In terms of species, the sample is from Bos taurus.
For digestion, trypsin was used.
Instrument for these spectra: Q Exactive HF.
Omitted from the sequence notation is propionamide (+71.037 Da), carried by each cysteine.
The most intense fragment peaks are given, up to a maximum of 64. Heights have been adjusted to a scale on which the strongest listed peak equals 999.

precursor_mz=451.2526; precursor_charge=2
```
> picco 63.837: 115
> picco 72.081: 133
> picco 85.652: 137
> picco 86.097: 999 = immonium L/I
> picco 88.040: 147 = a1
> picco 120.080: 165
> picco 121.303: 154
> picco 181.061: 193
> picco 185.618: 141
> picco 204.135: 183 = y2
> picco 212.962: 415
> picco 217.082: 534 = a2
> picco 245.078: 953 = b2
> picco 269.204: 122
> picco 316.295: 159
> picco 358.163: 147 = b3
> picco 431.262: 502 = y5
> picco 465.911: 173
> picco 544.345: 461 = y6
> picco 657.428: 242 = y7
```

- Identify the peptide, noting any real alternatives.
  - DEILGGLGK 0.99